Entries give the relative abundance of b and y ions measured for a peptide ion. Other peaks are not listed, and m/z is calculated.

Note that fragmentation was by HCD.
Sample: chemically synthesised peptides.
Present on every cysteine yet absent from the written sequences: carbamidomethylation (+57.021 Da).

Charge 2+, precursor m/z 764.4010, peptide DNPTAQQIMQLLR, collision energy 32
175.119 | 51 [y1]; 230.077 | 32 [b2]; 288.203 | 20 [y2]; 327.130 | 5 [b3]; 401.287 | 19 [y3]; 428.178 | 6 [b4]
499.215 | 6 [b5]; 529.346 | 58 [y4]; 627.273 | 4 [b6]; 649.866 | 68 [y11++]; 660.386 | 66 [y5]; 773.470 | 59 [y6]
868.416 | 7 [b8]; 901.529 | 80 [y7]; 1029.587 | 100 [y8]; 1100.625 | 82 [y9]; 1201.672 | 41 [y10]; 1298.725 | 28 [y11]

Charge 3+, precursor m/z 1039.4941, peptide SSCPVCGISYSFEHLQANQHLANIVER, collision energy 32
175.071 | 5 [b2]; 175.119 | 37 [y1]; 304.162 | 16 [y2]; 335.102 | 29 [b3]; 403.230 | 22 [y3]; 432.155 | 12 [b4]
476.272 | 4 [y8++]; 516.314 | 9 [y4]; 531.223 | 16 [b5]; 630.357 | 26 [y5]; 632.841 | 5 [y11++]; 691.254 | 4 [b6]
696.871 | 4 [y12++]; 701.394 | 50 [y6]; 748.275 | 5 [b7]; 753.413 | 7 [y13++]; 814.478 | 34 [y7]; 821.942 | 32 [y14++]
861.359 | 4 [b8]; 886.464 | 14 [y15++]; 951.537 | 37 [y8]; 959.998 | 16 [y16++]; 1003.514 | 32 [y17++]; 1079.596 | 12 [y9]
1085.045 | 30 [y18++]; 1128.561 | 95 [y19++]; 1185.104 | 17 [y20++]; 1193.639 | 24 [y10]; 1213.614 | 84 [y21++]; 1264.676 | 36 [y11]
1293.630 | 100 [y22++]; 1343.164 | 20 [y23++]; 1391.690 | 67 [y24++]; 1505.818 | 20 [y13]; 1642.877 | 14 [y14]; 1771.920 | 4 [y15]

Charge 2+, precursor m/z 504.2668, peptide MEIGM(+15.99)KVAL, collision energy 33
132.102 | 26 [y1]; 203.139 | 19 [y2]; 261.090 | 100 [b2]; 374.174 | 5 [b3]; 374.225 | 6 [y7++]; 430.302 | 14 [y4]
577.338 | 4 [y5]; 578.231 | 2 [b5]; 634.359 | 34 [y6]; 706.326 | 3 [b6]; 747.443 | 29 [y7]; 805.395 | 10 [b7]
876.486 | 11 [y8]

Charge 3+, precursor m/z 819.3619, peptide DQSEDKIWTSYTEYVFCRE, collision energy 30
148.060 | 20 [y1]; 244.093 | 34 [b2]; 304.162 | 12 [y2]; 306.134 | 4 [y4++]; 331.125 | 7 [b3]; 352.148 | 4 [b6++]
464.192 | 32 [y3]; 552.245 | 4 [y8++]; 552.254 | 4 [b9++]; 575.194 | 8 [b5]; 611.261 | 100 [y4]; 703.289 | 5 [b6]
710.329 | 57 [y5]; 727.816 | 11 [y11++]; 727.825 | 11 [b12++]; 816.373 | 21 [b7]; 873.392 | 68 [y6]; 1002.435 | 40 [y7]
1002.453 | 40 [b8]; 1103.483 | 41 [y8]; 1103.500 | 41 [b9]; 1106.996 | 5 [y17++]; 1190.532 | 7 [b10]; 1353.578 | 8 [y10]
1353.596 | 8 [b11]

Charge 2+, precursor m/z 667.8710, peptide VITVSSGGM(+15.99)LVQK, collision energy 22
147.113 | 10 [y1]; 213.160 | 34 [b2]; 275.171 | 16 [y2]; 314.207 | 28 [b3]; 374.240 | 7 [y3]; 413.276 | 13 [b4]
461.737 | 6 [y9++]; 487.324 | 5 [y4]; 500.308 | 9 [b5]; 511.271 | 4 [y10++]; 561.795 | 39 [y11++]; 587.340 | 4 [b6]
618.337 | 6 [y12++]; 634.359 | 2 [y5]; 644.361 | 1 [b7]; 691.381 | 10 [y6]; 701.383 | 1 [b8]; 748.402 | 33 [y7]
835.434 | 39 [y8]; 848.418 | 3 [b9]; 922.466 | 100 [y9]; 961.502 | 5 [b10]; 1021.535 | 25 [y10]; 1060.571 | 8 [b11]
1122.582 | 61 [y11]; 1188.629 | 6 [b12]; 1235.666 | 1 [y12]

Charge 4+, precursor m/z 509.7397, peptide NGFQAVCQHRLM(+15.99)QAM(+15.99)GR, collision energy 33
172.072 | 47 [b2]; 175.119 | 23 [y1]; 232.140 | 10 [y2]; 319.140 | 41 [b3]; 379.176 | 7 [y3]; 450.213 | 8 [y4]
473.885 | 30 [y11+++]; 497.750 | 31 [y8++]; 506.908 | 28 [y12+++]; 530.587 | 79 [y13+++]; 566.279 | 72 [y9++]; 573.273 | 19 [y14+++]
578.271 | 16 [y5]; 622.296 | 8 [y15+++]; 630.308 | 53 [y10++]; 710.324 | 100 [y11++]; 759.858 | 42 [y12++]; 795.377 | 55 [y13++]

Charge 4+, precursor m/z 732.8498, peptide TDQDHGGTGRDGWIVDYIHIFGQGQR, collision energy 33
175.119 | 8 [y1]; 217.082 | 7 [b2]; 303.178 | 1 [y2]; 345.140 | 3 [b3]; 346.677 | 1 [y6++]; 360.199 | 5 [y3]
403.219 | 1 [y7++]; 460.167 | 5 [b4]; 471.749 | 37 [y8++]; 488.258 | 4 [y4]; 513.223 | 1 [b10++]; 528.291 | 3 [y9++]
545.279 | 33 [y5]; 570.737 | 3 [b11++]; 570.920 | 3 [b16+++]; 597.226 | 7 [b5]; 599.248 | 1 [b12++]; 609.823 | 9 [y10++]
654.248 | 3 [b6]; 667.336 | 2 [y11++]; 692.347 | 100 [y6]; 706.361 | 1 [y18+++]; 708.656 | 18 [b19+++]; 711.269 | 1 [b7]
716.870 | 3 [y12++]; 746.351 | 4 [b20+++]; 748.829 | 14 [b14++]; 759.050 | 2 [y20+++]; 773.412 | 2 [y13++]; 778.058 | 8 [y21+++]
795.373 | 1 [b21+++]; 798.363 | 7 [b15++]; 805.432 | 49 [y7]; 812.317 | 1 [b8]; 823.744 | 7 [y22+++]; 855.877 | 52 [b16++]
857.067 | 1 [b23+++]; 862.086 | 3 [y23+++]; 894.963 | 1 [y15++]; 904.772 | 2 [y24+++]; 937.409 | 30 [b17++]; 942.490 | 21 [y8]
993.951 | 17 [b18++]; 1055.574 | 2 [y9]; 1062.480 | 2 [b19++]; 1218.638 | 1 [y10]; 1333.665 | 2 [y11]; 1710.747 | 1 [b16]

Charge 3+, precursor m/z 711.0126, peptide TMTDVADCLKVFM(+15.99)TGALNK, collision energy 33
147.113 | 100 [y1]; 233.095 | 89 [b2]; 261.156 | 87 [y2]; 334.143 | 18 [b3]; 374.240 | 16 [y3]; 449.170 | 15 [b4]
603.346 | 18 [y6]; 699.368 | 23 [y12++]; 756.881 | 21 [y13++]; 792.400 | 75 [y14++]; 841.934 | 28 [y15++]; 897.450 | 23 [y8]
899.447 | 63 [y16++]; 949.971 | 76 [y17++]; 996.518 | 20 [y9]

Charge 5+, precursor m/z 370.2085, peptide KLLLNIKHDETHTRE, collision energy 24
148.060 | 4 [y1]; 242.186 | 16 [b2]; 271.638 | 7 [y4++]; 296.467 | 2 [y7+++]; 304.162 | 4 [y2]; 320.883 | 5 [b8+++]
322.162 | 13 [y5++]; 342.153 | 3 [y8+++]; 355.270 | 56 [b3]; 384.851 | 20 [y9+++]; 386.683 | 7 [y6++]; 405.209 | 21 [y3]
422.546 | 58 [y10+++]; 444.196 | 22 [y7++]; 460.560 | 100 [y11+++]; 468.354 | 7 [b4]; 498.255 | 72 [y12+++]; 512.726 | 47 [y8++]
535.950 | 31 [y13+++]; 542.268 | 6 [y4]; 576.773 | 37 [y9++]; 633.315 | 26 [y10++]; 643.316 | 4 [y5]; 690.337 | 6 [y11++]
887.385 | 3 [y7]; 1024.444 | 3 [y8]

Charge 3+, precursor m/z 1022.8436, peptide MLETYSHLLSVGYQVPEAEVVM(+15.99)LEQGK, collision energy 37
147.113 | 9 [y1]; 204.134 | 42 [y2]; 245.132 | 43 [b2]; 332.193 | 52 [y3]; 374.174 | 17 [b3]; 461.235 | 57 [y4]
475.222 | 14 [b4]; 574.320 | 55 [y5]; 588.292 | 10 [b10++]; 666.337 | 8 [b12++]; 673.337 | 10 [y12++]; 721.355 | 38 [y6]
725.317 | 8 [b6]; 820.423 | 39 [y7]; 862.376 | 61 [b7]; 919.492 | 17 [y8]; 975.460 | 100 [b8]; 1048.534 | 16 [y9]
1088.544 | 76 [b9]; 1119.571 | 21 [y10]; 1175.577 | 36 [b10]; 1248.614 | 19 [y11]; 1274.645 | 9 [b11]; 1331.666 | 46 [b12]
1345.667 | 60 [y12]; 1494.730 | 16 [b13]; 1622.788 | 18 [b14]; 1721.857 | 7 [b15]